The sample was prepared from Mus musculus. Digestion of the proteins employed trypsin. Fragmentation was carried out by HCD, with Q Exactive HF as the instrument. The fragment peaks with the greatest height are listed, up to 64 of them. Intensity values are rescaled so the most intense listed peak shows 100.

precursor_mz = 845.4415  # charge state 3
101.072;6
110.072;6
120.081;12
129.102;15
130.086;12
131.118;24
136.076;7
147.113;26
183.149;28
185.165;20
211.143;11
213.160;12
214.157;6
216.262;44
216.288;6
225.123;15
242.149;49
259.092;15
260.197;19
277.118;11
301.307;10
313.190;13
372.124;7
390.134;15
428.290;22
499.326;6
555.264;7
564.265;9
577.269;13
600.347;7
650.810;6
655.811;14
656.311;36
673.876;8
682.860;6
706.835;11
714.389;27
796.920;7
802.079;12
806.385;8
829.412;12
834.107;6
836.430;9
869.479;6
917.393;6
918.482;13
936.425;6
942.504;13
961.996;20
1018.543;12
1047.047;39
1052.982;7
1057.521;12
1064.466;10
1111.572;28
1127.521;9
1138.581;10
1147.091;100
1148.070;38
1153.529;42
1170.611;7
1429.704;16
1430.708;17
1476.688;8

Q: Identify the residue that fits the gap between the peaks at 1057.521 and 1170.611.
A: Difference 113.090, in line with leucine or isoleucine (L/I) (residue mass 113.084).

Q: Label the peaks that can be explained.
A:
- y5, 600.347
- y6, 714.389
- y7, 829.412
- y8, 942.504
- y9, 1057.521
- y10, 1170.611
- y15^2+, 918.482
- y16^2+, 961.996
- y17^2+, 1018.543
- y18^2+, 1047.047
- y19^2+, 1111.572
- y20^2+, 1147.091
- b2, 242.149
- b3, 313.190
- b12^2+, 682.860
- b14^2+, 796.920
- y20-NH3^2+, 1138.581
- b2-NH3, 225.123
- a2, 214.157
- Q immonium, 101.072
- H immonium, 110.072
- F immonium, 120.081

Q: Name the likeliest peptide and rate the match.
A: LQAEGLSPRFHQLDIDNPQSIR (confidence 99%)

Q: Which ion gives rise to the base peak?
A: The identity of the m/z 1147.091 peak is y20^2+: the last 20 residues (AEGLSPRFHQLDIDNPQSIR), charge 2+.

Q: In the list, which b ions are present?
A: b2, b3, b12 and b14.

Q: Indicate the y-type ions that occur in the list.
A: y5, y6, y7, y8, y9, y10, y15, y16, y17, y18, y19 and y20.

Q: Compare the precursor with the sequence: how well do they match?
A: The error is -0.4 ppm relative to the theoretical m/z of 845.4419.